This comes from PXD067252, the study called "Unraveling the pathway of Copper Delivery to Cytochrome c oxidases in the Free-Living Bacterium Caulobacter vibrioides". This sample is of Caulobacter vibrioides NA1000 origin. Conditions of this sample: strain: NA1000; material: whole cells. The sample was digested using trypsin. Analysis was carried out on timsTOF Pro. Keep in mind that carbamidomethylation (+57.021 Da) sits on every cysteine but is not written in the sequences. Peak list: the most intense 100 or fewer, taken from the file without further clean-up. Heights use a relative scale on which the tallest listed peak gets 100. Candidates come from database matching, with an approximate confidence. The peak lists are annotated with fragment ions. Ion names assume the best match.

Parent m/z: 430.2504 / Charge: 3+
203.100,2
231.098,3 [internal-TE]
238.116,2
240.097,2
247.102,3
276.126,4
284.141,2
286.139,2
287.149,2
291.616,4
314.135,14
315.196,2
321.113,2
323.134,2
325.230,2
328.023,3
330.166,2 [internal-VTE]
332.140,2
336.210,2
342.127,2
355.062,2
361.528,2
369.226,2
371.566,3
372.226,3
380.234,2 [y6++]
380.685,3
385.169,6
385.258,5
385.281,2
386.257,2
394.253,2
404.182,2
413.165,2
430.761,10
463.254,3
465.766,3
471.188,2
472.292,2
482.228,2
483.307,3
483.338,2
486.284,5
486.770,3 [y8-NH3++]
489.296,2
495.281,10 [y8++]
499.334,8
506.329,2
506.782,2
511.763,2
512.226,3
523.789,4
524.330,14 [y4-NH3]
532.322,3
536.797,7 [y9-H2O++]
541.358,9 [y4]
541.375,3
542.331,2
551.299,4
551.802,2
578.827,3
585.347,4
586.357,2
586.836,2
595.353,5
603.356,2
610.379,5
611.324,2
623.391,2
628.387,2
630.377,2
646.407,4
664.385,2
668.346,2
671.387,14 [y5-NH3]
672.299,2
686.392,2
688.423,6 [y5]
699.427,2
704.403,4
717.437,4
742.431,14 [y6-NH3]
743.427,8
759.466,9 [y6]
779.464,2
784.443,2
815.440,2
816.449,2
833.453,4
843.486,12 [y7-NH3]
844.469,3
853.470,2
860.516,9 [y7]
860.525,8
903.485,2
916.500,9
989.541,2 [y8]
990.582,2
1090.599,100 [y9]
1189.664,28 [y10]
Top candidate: VVTETAFPLRR
Estimated probability: 99%
Also possible: none
Modified residues: none | Elemental formula: C58H97N17O16 | Explained intensity: 49% | Cleavages seen: 7 of 10 | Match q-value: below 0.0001 | Source protein: TetR-family transcriptional regulator (CCNA_02691, A0A0H3CAH4) | Species: Caulobacter vibrioides | Precursor neutral mass: 1287.729 Da